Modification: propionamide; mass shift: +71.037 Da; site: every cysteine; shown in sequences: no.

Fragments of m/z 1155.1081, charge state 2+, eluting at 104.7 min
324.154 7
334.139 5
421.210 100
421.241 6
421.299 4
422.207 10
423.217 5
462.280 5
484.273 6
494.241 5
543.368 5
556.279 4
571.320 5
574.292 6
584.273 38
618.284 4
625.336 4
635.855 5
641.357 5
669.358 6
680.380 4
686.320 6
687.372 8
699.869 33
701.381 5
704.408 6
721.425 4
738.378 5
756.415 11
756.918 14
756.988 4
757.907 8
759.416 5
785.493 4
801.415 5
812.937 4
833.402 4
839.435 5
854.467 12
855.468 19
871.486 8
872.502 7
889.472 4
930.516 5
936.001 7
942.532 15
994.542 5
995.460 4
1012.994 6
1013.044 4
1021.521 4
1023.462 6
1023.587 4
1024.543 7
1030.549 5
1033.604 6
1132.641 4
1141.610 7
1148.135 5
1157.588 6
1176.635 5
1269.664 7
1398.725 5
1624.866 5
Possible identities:
1. FPELSLALAQAGAEILTYPSAF (confidence 99%)
Modified residues: none; Chemical formula: C109H165N23O32; Error: +1.1 ppm; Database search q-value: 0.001; Protein: Deaminated glutathione amidase (NIT1, Q86X76); Location: 208-229; Species: Homo sapiens; Neutral mass: 2308.202 Da; Cleavage: one end was not made by the enzyme
Annotation: y4 = 421.210, y5 = 584.273, b9 = 942.532, b8 = 871.486, b6 = 687.372, b13 = 1269.664, y3 = 324.154, b11 = 1141.610, b5 = 574.292, b6-H2O = 669.358, b14 = 1398.725, b16 = 1624.866, b5-H2O = 556.279

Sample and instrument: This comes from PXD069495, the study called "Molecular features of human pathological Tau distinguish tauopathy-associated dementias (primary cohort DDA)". The sample was taken from Homo sapiens. Recorded for this sample: material: cerebral cortex; clinical group: chronic traumatic encephalopathy; extract: sarkosyl-insoluble fraction. Digestion protease: trypsin. For these measurements the instrument was timsTOF Pro.